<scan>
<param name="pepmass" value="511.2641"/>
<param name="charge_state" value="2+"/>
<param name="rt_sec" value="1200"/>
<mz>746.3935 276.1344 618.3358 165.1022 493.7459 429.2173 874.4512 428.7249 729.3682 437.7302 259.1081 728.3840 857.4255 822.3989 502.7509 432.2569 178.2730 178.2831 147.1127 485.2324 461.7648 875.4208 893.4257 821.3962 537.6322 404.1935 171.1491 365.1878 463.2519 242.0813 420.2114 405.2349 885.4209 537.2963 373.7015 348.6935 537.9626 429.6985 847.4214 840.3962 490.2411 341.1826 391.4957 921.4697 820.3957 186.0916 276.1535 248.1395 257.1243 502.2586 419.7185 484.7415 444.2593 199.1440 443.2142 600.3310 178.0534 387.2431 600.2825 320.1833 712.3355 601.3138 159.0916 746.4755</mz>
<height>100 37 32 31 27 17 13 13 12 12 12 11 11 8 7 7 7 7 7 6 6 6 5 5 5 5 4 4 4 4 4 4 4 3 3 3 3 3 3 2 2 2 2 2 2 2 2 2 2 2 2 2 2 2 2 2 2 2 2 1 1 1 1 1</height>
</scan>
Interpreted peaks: y1+ = 147.1127 | imm W = 159.0916 | a2+ = 248.1395 | int(QQ) = 257.1243 | b2-NH3+ = 259.1081 | b2+ = 276.1344 | y2+ = 276.1535 | y5-NH3++ = 365.1878 | y5++ = 373.7015 | b3+ = 404.1935 | y6-H2O++ = 428.7249 | y6-NH3++ = 429.2173 | b6-NH3++ = 429.6985 | y3+ = 432.2569 | y6++ = 437.7302 | parent-H2O++ = 502.2586 | parent-NH3++ = 502.7509 | y4-H2O+ = 600.3310 | y4-NH3+ = 601.3138 | y4+ = 618.3358 | y5-H2O+ = 728.3840 | y5-NH3+ = 729.3682 | y5+ = 746.3935 | a6+ = 847.4214 | y6-NH3+ = 857.4255 | y6+ = 874.4512 | b6+ = 875.4208
Candidates:
1. FQQWREK [near certain, 99%]
Elemental formula: C47H68N14O12; Calculated monoisotopic mass: 1020.5141 Da; Precursor error: -0.5 ppm; Share of listed intensity explained: 65%; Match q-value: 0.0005; Observed mass: 1020.514 Da

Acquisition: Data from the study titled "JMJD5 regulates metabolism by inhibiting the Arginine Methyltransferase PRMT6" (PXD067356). Organisms in this study: Homo sapiens and Mus musculus. The sample: genotype: JMJD5 wild type. Cleavage enzyme: trypsin. Instrument = Orbitrap Fusion Lumos; fragmentation = HCD.